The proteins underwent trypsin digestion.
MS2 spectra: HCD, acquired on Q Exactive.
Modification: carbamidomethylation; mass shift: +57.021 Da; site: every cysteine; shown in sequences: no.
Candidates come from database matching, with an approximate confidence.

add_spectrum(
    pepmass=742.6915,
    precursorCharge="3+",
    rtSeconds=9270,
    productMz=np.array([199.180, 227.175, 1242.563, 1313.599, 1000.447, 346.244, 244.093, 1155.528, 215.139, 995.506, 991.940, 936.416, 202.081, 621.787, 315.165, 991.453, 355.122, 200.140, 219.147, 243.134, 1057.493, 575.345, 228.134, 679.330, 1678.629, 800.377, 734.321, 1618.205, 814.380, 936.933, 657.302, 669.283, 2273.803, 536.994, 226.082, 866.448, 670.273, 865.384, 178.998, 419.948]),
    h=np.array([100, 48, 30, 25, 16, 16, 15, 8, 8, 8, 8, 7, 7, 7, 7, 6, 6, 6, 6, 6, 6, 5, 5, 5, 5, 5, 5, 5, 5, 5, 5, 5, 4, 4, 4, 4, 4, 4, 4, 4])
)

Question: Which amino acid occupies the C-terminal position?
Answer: K (lysine).

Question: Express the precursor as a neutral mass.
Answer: 2225.053 Da, the result of (m/z minus 1.00728) times 3.

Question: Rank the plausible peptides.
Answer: LLENESNLASCEEYEVAKK (prob. 0.99)

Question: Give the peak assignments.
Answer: 199.180 -> a(2), 200.140 -> internal AK, 202.081 -> internal SN, 215.139 -> internal LE-CO, 226.082 -> internal EN-H2O, 227.175 -> b(2), 228.134 -> internal NL, 243.134 -> internal LE, 244.093 -> internal EN, 315.165 -> internal SNL, 346.244 -> y(3), 621.787 -> y(10)++, 657.302 -> y(11)++, 800.377 -> b(7), 814.380 -> y(14)++, 866.448 -> y(7), 991.453 -> y(17)-H2O++, 991.940 -> y(17)-NH3++, 995.506 -> y(8), 1000.447 -> y(17)++, 1155.528 -> y(9), 1242.563 -> y(10), 1313.599 -> y(11)

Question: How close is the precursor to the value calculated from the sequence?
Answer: Error +0.2 ppm vs. calculated m/z 742.6913.